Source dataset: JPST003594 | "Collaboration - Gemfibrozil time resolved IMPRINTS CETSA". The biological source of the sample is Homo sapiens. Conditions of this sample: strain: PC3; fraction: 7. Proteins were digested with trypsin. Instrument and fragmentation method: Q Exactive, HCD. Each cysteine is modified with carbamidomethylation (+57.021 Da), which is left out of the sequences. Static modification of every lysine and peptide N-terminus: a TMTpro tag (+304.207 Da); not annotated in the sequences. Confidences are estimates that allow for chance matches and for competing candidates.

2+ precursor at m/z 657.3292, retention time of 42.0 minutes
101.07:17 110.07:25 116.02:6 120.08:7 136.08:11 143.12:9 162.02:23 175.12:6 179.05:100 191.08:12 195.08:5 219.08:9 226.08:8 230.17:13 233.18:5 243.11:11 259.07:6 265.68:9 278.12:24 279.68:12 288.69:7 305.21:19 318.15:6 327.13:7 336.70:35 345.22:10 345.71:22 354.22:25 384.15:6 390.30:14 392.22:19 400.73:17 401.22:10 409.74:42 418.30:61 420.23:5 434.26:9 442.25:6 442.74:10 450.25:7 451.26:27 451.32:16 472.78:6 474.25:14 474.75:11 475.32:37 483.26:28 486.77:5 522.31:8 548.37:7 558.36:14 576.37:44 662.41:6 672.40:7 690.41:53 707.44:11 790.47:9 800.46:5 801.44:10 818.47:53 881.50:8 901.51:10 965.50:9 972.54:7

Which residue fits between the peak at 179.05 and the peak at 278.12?
A gap of 99.07 fits valine (V), residue mass 99.07.

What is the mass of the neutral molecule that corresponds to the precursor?
1312.644 Da. Working: subtract the proton mass 1.00728 from the m/z, then multiply by 2.

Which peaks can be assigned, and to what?
y1 +C 179.05, y2 +V 278.12, b1 +I 418.30, b2 +G 475.32, b3 +T 576.37, b4 +N 690.41, b5 +Q 818.47, b6 +M[Oxidation] 965.50, b3-H2O 558.36, b4-H2O 672.40, b5-H2O 800.46, b5-NH3 801.44, b6-CH4SO 901.51, b7-CH4SO 972.54, a1 390.30, a3 548.37, a4 662.41, a5 790.47, internal M[Oxidation]A-CO 191.08, internal M[Oxidation]A 219.08, internal NQ 243.11, internal M[Oxidation]AV 318.15, immonium Q 101.07, tag ion 305.21

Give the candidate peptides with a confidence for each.
IGTNQM[Oxidation]AVC
Confidence in the match: secure

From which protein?
Translation initiation factor eIF2B subunit alpha (EIF2B1, Q14232), residues 210 to 218.

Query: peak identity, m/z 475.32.
The signal at m/z 475.32 is annotated b2: the first 2 residues (IG), charge 1+.

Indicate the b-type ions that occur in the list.
b1, b2, b3, b4, b5 and b6.

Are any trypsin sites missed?
No site was missed.